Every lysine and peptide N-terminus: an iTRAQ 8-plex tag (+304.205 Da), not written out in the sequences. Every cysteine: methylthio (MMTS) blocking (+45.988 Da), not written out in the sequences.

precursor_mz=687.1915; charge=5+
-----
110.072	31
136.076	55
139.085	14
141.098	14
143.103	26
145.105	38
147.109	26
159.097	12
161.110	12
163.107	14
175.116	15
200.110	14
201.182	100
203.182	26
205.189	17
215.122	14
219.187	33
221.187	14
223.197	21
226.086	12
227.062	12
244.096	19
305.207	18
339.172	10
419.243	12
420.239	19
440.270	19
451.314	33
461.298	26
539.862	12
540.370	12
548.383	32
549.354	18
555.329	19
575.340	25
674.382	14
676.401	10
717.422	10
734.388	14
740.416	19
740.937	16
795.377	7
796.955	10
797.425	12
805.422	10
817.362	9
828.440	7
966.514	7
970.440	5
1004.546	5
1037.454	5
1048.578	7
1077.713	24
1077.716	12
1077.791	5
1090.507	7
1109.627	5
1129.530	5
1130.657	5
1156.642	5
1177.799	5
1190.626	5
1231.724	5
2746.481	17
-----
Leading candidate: KNEELEQLYQDQEVPKPK
Reliability: probable
PTMs: only the fixed ones
Calculated monoisotopic mass: 3430.9383 Da
Error: -5.0 ppm
Backbone bonds with an ion: 5 of 17
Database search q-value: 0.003
From protein: Pyridoxine-5'-phosphate oxidase (PNPO, Q9NVS9)
Protein positions: 187-204
Neutral mass: 3430.921 Da
Order not fixed by the main ion series: K1-E4, L5-Q7, Y9-V14, P15-P17
Matched peaks:
-----
110.072	31 "?"
136.076	55 "immonium Y"
139.085	14 "?"
141.098	14 "?"
143.103	26 "?"
145.105	38 "?"
147.109	26 "?"
159.097	12 "?"
161.110	12 "?"
163.107	14 "?"
175.116	15 "?"
200.110	14 "?"
201.182	100 "?"
203.182	26 "?"
205.189	17 "?"
215.122	14 "?"
219.187	33 "?"
221.187	14 "?"
223.197	21 "?"
226.086	12 "?"
227.062	12 "?"
244.096	19 "?"
305.207	18 "?"
339.172	10 "?"
419.243	12 "?"
420.239	19 "?"
440.270	19 "?"
451.314	33 "y1"
461.298	26 "?"
539.862	12 "?"
540.370	12 "?"
548.383	32 "?"
549.354	18 "?"
555.329	19 "b4²⁺"
575.340	25 "?"
674.382	14 "?"
676.401	10 "?"
717.422	10 "?"
734.388	14 "?"
740.416	19 "b7²⁺"
740.937	16 "?"
795.377	7 "?"
796.955	10 "b8²⁺"
797.425	12 "?"
805.422	10 "?"
817.362	9 "?"
828.440	7 "?"
966.514	7 "?"
970.440	5 "?"
1004.546	5 "?"
1037.454	5 "?"
1048.578	7 "?"
1077.713	24 "?"
1077.716	12 "y4"
1077.791	5 "?"
1090.507	7 "?"
1109.627	5 "b4"
1129.530	5 "?"
1130.657	5 "?"
1156.642	5 "?"
1177.799	5 "?"
1190.626	5 "?"
1231.724	5 "?"
2746.481	17 "?"
-----

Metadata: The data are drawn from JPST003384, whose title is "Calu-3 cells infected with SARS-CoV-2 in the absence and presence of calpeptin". Sample origin: Homo sapiens. Sample conditions: strain: Calu-3; material: cells. Digestion protease: trypsin. Instrument of acquisition: TripleTOF 5600.